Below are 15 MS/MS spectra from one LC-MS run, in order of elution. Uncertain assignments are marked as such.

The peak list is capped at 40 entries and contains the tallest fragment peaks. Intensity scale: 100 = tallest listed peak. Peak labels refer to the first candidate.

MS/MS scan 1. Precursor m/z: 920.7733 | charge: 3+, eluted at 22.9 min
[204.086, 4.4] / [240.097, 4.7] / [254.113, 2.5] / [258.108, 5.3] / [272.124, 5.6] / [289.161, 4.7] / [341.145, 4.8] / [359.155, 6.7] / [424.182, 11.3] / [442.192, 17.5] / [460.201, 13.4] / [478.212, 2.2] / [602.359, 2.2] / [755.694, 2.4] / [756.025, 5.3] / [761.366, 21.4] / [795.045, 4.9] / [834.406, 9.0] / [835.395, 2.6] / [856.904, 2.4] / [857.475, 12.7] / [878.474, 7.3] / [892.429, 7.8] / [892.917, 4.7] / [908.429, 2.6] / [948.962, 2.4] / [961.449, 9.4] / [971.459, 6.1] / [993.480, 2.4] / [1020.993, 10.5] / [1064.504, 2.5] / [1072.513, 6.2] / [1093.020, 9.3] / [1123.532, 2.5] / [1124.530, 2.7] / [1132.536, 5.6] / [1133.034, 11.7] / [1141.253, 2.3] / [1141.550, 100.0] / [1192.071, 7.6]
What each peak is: 258.108 is b3-H2O | 289.161 is y3 | 359.155 is b4-H2O | 460.201 is b5-H2O | 478.212 is b5 | 834.406 is y10 | 856.904 is y17++ | 892.429 is y18++ | 948.962 is y19++ | 971.459 is y11 | 1020.993 is y21++ | 1064.504 is y22++ | 1072.513 is y12 | 1093.020 is y23++ | 1132.536 is y24-H2O++ | 1133.034 is y24-NH3++ | 1141.550 is y24++ | 1192.071 is y25++
Putative peptide: TSSTTPGSGSLAQQQQQTHGTSSGGVGGR with an M+1 precursor
Chance of being right: 90%
Molecular formula: C108H179N39O46

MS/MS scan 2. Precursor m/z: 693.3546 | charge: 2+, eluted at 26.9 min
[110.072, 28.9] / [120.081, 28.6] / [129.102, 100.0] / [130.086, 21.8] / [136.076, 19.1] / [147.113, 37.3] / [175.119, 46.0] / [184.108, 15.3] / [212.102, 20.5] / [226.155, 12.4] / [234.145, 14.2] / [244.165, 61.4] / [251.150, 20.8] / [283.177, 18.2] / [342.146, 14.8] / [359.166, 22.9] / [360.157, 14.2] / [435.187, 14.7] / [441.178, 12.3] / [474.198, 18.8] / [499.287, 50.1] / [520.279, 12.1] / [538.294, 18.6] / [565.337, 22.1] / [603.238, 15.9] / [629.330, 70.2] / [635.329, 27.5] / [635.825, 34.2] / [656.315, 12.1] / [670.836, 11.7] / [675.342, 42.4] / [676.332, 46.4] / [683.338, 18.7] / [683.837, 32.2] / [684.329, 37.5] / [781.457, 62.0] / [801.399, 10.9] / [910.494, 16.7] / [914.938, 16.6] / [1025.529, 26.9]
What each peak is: 120.081 is immonium F | 129.102 is y1-H2O | 130.086 is y1-NH3 | 147.113 is y1 | 184.108 is a2 | 212.102 is b2 | 226.155 is y2-H2O | 244.165 is y2 | 283.177 is internal PGK | 342.146 is b3-NH3 | 359.166 is b3 | 360.157 is internal PFD | 474.198 is b4 | 499.287 is y5 | 603.238 is b5 | 635.329 is y12++ | 635.825 is y12++ iso1 | 683.338 is prec-H2O++ | 683.837 is prec-NH3++ | 781.457 is y8 | 910.494 is y9 | 1025.529 is y10
Putative peptide: NPFDEPGKPGTPK with an M+2 precursor
Chance of being right: 99%
Molecular formula: C62H94N16O20

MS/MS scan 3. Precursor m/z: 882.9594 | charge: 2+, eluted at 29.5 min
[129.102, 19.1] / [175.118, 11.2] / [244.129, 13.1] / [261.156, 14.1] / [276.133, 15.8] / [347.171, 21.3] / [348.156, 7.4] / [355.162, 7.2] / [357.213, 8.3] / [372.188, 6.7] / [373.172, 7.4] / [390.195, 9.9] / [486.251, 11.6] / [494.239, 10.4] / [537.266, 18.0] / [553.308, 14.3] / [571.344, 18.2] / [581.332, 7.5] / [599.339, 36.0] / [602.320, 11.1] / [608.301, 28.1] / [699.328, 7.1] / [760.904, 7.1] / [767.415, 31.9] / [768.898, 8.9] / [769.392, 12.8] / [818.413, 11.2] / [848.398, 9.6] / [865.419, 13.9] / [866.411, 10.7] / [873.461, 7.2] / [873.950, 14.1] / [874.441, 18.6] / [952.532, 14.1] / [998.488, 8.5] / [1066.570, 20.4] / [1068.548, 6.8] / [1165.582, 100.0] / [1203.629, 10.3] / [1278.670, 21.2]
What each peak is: 175.118 is y1 | 244.129 is b2 | 355.162 is b3-H2O | 373.172 is b3 | 486.251 is b4 | 553.308 is y5 | 571.344 is a5 | 581.332 is b5-H2O | 599.339 is b5 | 760.904 is y13++ | 818.413 is y14++ | 873.461 is prec-H2O++ | 873.950 is prec-NH3++ | 1165.582 is y10 | 1278.670 is y11
Putative peptide: KDEILPEEEKPSPPR with an M+1 precursor
Chance of being right: 99%
Molecular formula: C77H126N20O27

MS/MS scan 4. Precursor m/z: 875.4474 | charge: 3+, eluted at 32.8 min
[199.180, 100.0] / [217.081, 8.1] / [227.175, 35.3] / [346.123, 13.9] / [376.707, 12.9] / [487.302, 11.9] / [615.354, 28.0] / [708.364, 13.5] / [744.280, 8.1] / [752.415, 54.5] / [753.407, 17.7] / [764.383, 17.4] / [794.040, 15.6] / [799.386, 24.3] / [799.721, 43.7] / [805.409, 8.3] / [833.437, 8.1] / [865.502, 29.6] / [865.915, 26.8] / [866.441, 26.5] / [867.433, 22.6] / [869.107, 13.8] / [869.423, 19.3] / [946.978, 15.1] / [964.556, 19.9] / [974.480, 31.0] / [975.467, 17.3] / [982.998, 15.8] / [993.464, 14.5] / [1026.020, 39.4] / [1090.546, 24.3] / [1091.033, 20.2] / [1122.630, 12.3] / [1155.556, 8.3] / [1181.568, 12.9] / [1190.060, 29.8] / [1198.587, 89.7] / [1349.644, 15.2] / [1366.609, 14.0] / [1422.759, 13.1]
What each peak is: 199.180 is a2 | 217.081 is internal SE | 227.175 is b2 | 346.123 is internal SEE | 376.707 is y6++ | 487.302 is y4 | 615.354 is y5 | 752.415 is y6 | 799.386 is y22+++ | 799.721 is y22+++ iso1 | 865.502 is y7 | 869.107 is prec-NH3+++ | 946.978 is y17++ | 964.556 is y8 | 1026.020 is y19++ | 1090.546 is y20++ | 1122.630 is y10 | 1190.060 is y22-NH3++ | 1198.587 is y22++
Putative peptide: LISEESANNKDQGNGTVLHQQLAR with an M+2 precursor
Chance of being right: 60%
Other possibilities: LISEESANNKDQGN(deam)GTVLHQQLAR with an M+1 precursor, probability 25%
The extra dalton could be deamidation or an isotope peak.

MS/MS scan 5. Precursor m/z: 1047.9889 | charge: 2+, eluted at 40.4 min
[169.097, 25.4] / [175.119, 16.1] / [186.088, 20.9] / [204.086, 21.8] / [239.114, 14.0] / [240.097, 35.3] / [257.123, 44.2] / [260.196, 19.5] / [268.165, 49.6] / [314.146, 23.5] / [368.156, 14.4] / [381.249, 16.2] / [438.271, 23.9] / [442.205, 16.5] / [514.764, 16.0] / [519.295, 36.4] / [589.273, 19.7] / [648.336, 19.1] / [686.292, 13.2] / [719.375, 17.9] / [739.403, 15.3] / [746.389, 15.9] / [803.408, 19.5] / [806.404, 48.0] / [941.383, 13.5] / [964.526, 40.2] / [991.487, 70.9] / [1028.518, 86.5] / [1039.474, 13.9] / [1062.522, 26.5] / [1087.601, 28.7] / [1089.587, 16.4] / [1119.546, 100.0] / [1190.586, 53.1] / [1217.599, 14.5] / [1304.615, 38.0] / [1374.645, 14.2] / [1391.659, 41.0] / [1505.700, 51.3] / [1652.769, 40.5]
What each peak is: 186.088 is b2 | 257.123 is internal QQ | 260.196 is y2 | 314.146 is b3 | 442.205 is b4 | 519.295 is y4 | 589.273 is b5 | 648.336 is y5 | 686.292 is b6-NH3 | 719.375 is y6 | 806.404 is y7 | 991.487 is y9 | 1062.522 is y10 | 1119.546 is y11 | 1190.586 is y12 | 1304.615 is y13 | 1391.659 is y14 | 1505.700 is y15 | 1652.769 is y16
Putative peptide: GQQQFNSNAGAGQSAEMQLK with an M+1 precursor
Chance of being right: 99%
Molecular formula: C85H136N28O32S

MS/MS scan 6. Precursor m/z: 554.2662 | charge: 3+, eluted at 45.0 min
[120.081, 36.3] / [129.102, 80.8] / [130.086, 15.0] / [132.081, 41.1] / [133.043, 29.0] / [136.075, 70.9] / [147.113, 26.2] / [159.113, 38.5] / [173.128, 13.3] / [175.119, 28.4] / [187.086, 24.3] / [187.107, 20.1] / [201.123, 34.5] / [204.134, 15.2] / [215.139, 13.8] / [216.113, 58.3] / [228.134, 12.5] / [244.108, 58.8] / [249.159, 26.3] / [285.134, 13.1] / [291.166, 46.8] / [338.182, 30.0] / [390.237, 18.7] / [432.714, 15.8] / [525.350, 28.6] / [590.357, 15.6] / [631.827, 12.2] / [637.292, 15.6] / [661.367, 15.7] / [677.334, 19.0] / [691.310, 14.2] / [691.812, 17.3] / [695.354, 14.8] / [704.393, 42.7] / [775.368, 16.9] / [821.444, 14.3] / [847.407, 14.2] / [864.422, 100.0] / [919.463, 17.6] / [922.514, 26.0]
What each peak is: 136.075 is immonium Y | 175.119 is y1 | 228.134 is internal GGI | 249.159 is a2 | 338.182 is y2 | 432.714 is y8++ | 637.292 is y5 | 691.310 is y12++ | 691.812 is y12++ iso1 | 864.422 is y8
Putative peptide: YIMDRDGGIPSDYR with an M+3 precursor
Chance of being right: 55%

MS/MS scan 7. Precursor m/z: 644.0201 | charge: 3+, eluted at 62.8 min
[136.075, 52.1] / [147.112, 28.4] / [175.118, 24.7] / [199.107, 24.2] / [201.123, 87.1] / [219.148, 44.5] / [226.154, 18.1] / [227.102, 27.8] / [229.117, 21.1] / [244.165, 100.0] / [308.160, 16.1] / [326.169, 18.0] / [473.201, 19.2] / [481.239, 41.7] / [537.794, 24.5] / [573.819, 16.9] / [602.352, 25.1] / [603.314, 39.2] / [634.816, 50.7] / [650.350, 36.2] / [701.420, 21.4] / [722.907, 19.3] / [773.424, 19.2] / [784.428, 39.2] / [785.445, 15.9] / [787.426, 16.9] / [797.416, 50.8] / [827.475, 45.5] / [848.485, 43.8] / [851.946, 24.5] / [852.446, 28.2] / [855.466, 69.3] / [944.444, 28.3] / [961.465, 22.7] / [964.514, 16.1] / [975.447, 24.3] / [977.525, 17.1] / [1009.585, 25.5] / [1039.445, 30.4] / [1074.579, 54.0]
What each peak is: 147.112 is y1 | 537.794 is y10++ | 602.352 is y6 | 701.420 is y7 | 784.428 is b7 | 827.475 is a8 | 848.485 is y8 | 855.466 is b8 | 977.525 is y9 | 1074.579 is y10
Putative peptide: LRELGSQAPEFVADAVVK with an M+1 precursor
Chance of being right: 90%
Molecular formula: C86H141N23O27

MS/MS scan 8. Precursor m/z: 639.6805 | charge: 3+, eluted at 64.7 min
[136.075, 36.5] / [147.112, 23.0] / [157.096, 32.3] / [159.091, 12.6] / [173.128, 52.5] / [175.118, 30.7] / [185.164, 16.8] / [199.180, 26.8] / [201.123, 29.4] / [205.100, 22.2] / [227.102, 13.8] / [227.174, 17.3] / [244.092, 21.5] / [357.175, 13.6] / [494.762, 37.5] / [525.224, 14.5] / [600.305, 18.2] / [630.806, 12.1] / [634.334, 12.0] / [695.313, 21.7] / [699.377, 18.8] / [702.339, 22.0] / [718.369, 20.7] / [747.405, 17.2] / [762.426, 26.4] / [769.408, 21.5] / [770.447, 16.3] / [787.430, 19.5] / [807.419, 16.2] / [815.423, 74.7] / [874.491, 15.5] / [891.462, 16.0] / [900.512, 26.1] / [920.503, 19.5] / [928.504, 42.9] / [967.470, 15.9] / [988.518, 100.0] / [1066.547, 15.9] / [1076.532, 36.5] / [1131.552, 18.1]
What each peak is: 175.118 is y1 | 494.762 is y8++ | 702.339 is b6 | 762.426 is y6 | 787.430 is a7 | 815.423 is b7 | 891.462 is y7 | 900.512 is a8 | 928.504 is b8 | 988.518 is y8
Putative peptide: LRTEDSLIPEQQFLAR with an M+1 precursor
Chance of being right: 90%
Molecular formula: C84H138N24O27

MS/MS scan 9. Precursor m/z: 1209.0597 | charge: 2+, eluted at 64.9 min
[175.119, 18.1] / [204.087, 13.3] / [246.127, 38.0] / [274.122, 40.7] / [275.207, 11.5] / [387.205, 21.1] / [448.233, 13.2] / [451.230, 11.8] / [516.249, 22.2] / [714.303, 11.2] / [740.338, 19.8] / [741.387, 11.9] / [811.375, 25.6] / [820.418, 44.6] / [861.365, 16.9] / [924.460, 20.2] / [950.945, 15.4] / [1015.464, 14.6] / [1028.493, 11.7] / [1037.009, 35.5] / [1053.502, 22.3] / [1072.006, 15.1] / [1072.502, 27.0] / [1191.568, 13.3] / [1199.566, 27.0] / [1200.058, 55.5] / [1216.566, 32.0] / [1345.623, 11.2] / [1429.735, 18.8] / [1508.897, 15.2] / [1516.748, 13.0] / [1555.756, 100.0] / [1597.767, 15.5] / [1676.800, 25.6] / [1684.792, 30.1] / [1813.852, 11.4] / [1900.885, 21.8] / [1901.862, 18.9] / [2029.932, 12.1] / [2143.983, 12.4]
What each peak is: 175.119 is y1 | 246.127 is a2 | 274.122 is b2 | 387.205 is b3 | 448.233 is y3 | 516.249 is b4 | 714.303 is b6-H2O | 740.338 is y5 | 811.375 is y6 | 861.365 is b7 | 924.460 is y7 | 950.945 is y15++ | 1015.464 is y16++ | 1053.502 is y8 | 1072.006 is y17++ | 1072.502 is y17++ iso1 | 1199.566 is prec-H2O++ | 1200.058 is prec-NH3++ | 1216.566 is y9 | 1345.623 is b11-H2O | 1555.756 is y12 | 1676.800 is b14 | 1684.792 is y13 | 1813.852 is y14 | 1900.885 is y15 | 2029.932 is y16
Putative peptide: C(cam)ILESEEPNKYELAYEC(cam)LR with an M+1 precursor
Chance of being right: 99%
Molecular formula: C104H162N26O36S2

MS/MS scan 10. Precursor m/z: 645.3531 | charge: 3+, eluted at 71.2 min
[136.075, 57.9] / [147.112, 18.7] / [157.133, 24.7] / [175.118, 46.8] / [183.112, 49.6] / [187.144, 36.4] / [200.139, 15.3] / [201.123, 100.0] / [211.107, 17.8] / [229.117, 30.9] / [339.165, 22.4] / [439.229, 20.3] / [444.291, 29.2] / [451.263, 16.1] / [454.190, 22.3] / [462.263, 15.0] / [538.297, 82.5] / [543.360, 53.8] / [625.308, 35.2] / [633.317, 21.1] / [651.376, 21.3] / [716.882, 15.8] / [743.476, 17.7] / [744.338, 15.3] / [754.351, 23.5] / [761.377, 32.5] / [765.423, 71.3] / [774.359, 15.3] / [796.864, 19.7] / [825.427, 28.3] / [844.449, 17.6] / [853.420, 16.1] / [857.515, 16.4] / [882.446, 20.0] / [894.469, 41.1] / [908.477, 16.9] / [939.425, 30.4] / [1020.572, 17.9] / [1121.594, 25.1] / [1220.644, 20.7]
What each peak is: 136.075 is immonium Y | 175.118 is y1 | 201.123 is a2 | 211.107 is b2-H2O | 229.117 is b2 | 339.165 is b3-H2O | 439.229 is y7-NH3++ | 451.263 is y3 | 454.190 is b4-H2O | 538.297 is y4 | 633.317 is b11-NH3++ | 651.376 is y5 | 765.423 is y6 | 844.449 is y14-NH3++ | 894.469 is y7 | 908.477 is b8-H2O | 1121.594 is y9 | 1220.644 is y10
Putative peptide: EVQDLKVNIENISYLR with an M+1 precursor
Chance of being right: 99%
Molecular formula: C85H141N23O28

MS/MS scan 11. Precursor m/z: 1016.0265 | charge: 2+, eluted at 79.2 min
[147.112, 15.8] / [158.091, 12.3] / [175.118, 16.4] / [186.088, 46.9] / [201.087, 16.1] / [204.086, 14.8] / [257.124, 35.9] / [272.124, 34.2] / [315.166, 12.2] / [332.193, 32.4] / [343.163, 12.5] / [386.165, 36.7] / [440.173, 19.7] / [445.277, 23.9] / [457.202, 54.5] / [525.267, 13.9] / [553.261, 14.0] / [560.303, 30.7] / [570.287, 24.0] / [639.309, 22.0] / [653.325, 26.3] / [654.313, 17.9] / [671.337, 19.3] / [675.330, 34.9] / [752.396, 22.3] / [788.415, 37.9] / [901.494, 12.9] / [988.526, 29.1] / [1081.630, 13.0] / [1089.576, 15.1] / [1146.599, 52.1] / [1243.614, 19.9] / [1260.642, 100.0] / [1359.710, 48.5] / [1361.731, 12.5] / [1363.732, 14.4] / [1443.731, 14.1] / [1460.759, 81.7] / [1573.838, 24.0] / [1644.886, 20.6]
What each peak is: 147.112 is y1 | 158.091 is a2 | 186.088 is b2 | 201.087 is internal AE | 257.124 is b3 | 272.124 is internal AAE | 315.166 is y3-NH3 | 332.193 is y3 | 343.163 is internal DIN | 386.165 is b4 | 440.173 is b5-NH3 | 445.277 is y4 | 457.202 is b5 | 553.261 is b6-NH3 | 560.303 is y5 | 570.287 is b6 | 653.325 is b7-H2O | 654.313 is b7-NH3 | 671.337 is b7 | 675.330 is y6 | 752.396 is b8-H2O | 788.415 is y7 | 901.494 is y8 | 988.526 is y9 | 1089.576 is y10 | 1146.599 is y11 | 1243.614 is y12-NH3 | 1260.642 is y12 | 1359.710 is y13 | 1443.731 is y14-NH3 | 1460.759 is y14 | 1573.838 is y15 | 1644.886 is y16
Putative peptide: NAAEALTVNGTSIIDDINAK with an M+1 precursor
Chance of being right: 99%
Molecular formula: C85H144N24O33

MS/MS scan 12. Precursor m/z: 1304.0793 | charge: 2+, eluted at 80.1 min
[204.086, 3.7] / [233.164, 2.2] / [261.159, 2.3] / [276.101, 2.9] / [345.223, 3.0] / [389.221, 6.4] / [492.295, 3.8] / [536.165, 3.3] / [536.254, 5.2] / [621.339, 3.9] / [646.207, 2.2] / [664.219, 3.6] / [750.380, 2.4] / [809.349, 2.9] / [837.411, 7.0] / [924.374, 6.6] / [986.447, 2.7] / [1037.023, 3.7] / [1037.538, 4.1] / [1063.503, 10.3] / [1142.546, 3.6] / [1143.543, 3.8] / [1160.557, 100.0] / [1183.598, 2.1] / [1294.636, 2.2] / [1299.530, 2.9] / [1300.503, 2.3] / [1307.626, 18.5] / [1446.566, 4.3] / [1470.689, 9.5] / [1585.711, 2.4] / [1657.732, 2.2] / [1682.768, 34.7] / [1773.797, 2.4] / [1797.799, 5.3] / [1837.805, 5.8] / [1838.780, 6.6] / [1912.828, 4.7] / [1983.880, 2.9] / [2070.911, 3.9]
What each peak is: 233.164 is a2 | 261.159 is b2 | 276.101 is internal QM(ox) | 345.223 is y3 | 389.221 is b3 | 492.295 is y4 | 536.254 is b4 | 621.339 is y5 | 750.380 is y6 | 809.349 is b7 | 837.411 is y7 | 924.374 is b8 | 1063.503 is y9 | 1142.546 is y10-H2O | 1143.543 is y10-NH3 | 1160.557 is y10 | 1299.530 is b11 | 1307.626 is y11 | 1446.566 is b12 | 1470.689 is y12 | 1585.711 is y13 | 1682.768 is y14 | 1797.799 is y15 | 1838.780 is b16-H2O | 1912.828 is y16 | 1983.880 is y17 | 2070.911 is y18
Putative peptide: FLQM(ox)SADDPDYFPPESEEFAVR with an M+1 precursor
Chance of being right: 99%
Molecular formula: C117H164N26O40S

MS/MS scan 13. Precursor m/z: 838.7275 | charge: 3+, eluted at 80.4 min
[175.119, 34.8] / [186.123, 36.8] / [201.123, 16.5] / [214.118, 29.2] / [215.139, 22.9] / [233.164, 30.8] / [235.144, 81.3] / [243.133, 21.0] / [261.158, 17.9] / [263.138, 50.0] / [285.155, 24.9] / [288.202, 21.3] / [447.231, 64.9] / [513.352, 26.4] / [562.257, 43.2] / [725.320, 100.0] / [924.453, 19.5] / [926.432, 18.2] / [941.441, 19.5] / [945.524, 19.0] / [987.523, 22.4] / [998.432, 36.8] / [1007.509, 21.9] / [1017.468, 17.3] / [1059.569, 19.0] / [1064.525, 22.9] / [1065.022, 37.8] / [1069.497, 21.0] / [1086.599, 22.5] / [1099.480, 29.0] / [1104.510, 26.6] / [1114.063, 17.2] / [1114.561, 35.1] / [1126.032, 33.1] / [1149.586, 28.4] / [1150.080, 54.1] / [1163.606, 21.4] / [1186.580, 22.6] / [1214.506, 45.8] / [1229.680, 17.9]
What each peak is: 175.119 is y1 | 233.164 is internal FI-CO | 235.144 is a2 | 261.158 is internal FI | 263.138 is b2 | 447.231 is y4 | 562.257 is y5 | 725.320 is y6 | 998.432 is y8 | 1099.480 is y9 | 1186.580 is b10 | 1214.506 is y10
Putative peptide: VYFADSKLDFIDTC(cam)LYDGSQR with an M+1 precursor
Chance of being right: 90%
Molecular formula: C112H165N27O37S

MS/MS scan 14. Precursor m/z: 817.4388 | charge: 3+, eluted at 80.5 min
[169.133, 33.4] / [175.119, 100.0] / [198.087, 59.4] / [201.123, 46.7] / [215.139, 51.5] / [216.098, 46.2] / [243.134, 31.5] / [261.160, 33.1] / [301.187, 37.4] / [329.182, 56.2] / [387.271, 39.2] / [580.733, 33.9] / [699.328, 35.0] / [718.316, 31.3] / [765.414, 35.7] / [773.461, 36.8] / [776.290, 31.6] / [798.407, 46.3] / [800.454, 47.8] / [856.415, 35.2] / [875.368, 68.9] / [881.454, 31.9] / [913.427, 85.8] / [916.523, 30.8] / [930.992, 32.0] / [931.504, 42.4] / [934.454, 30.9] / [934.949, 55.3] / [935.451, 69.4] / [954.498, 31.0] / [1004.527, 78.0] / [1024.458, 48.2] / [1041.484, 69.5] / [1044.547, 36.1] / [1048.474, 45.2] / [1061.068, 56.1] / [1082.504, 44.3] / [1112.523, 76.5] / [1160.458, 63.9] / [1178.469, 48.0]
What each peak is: 198.087 is b3-H2O | 216.098 is b3 | 301.187 is a4 | 329.182 is b4 | 881.454 is y15++ | 930.992 is y16++ | 1004.527 is y17++ | 1061.068 is y18++
Putative peptide: GSAIIFVDKQENADTLLKDLMK with an M+1 precursor
Chance of being right: 60%

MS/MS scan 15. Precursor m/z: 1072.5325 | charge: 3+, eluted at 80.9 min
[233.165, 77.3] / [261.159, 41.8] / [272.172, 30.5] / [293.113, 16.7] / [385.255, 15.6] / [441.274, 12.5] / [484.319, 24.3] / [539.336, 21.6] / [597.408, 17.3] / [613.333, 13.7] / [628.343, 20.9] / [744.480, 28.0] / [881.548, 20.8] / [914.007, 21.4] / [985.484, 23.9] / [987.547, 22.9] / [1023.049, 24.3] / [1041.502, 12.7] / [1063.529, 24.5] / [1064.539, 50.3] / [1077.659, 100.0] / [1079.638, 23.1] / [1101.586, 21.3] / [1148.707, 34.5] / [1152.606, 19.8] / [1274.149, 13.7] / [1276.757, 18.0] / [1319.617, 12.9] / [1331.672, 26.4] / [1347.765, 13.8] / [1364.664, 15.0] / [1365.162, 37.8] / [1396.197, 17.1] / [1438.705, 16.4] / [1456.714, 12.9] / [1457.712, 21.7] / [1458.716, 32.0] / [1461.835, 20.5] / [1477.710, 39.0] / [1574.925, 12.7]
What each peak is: 233.165 is a2 | 261.159 is b2 | 272.172 is y2 | 293.113 is internal YE | 385.255 is y3 | 441.274 is y7++ | 484.319 is y4 | 539.336 is y9++ | 597.408 is y5 | 744.480 is y6 | 881.548 is y7 | 914.007 is y16++ | 985.484 is y25+++ | 987.547 is y17++ | 1023.049 is y18++ | 1077.659 is y9 | 1148.707 is y10 | 1152.606 is y20++ | 1274.149 is y22++ | 1276.757 is y11 | 1331.672 is y23++ | 1347.765 is y12 | 1396.197 is y24++ | 1461.835 is y13 | 1477.710 is y25++ | 1574.925 is y14
Putative peptide: FIYEDDQC(cam)VAFHDINAQAPVHFLVIPR with an M+1 precursor
Chance of being right: 99%
Molecular formula: C148H216N38O41S

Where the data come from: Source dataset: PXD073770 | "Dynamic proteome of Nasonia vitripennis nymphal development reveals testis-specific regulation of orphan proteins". The sample analysed here came from Nasonia vitripennis. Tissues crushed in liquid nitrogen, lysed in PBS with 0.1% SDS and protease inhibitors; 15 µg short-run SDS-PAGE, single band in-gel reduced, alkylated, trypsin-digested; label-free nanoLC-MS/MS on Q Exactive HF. Digest: trypsin. The instrument in this experiment was Q Exactive HF.